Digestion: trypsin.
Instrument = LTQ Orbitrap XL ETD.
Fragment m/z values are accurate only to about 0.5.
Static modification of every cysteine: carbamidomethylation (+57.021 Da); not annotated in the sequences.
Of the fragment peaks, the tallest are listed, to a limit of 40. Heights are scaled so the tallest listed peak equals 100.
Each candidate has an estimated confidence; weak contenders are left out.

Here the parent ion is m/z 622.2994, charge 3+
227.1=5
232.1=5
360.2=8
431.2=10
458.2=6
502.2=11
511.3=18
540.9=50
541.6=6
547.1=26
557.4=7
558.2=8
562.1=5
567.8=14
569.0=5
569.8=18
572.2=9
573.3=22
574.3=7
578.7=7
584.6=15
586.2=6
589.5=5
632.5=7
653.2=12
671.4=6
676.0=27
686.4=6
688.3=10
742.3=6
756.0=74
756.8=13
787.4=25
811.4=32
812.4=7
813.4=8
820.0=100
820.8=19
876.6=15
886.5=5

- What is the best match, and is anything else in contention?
  ILQCSELSSCVPCRR (near certain)

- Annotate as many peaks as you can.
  {"y_8++": 511.3, "y_9++": 567.8, "y_10++": 632.5, "y_11++": 676.0, "y_12++": 756.0, "y_13++": 820.0, "y_13+++": 547.1, "y_14++": 876.6, "y_14+++": 584.6, "b_2": 227.1, "y_8-H2O++": 502.2, "y_13-NH3++ or y_13-H2O++": 811.4}

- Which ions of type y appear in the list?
  y8, y9, y10, y11, y12, y13 and y14.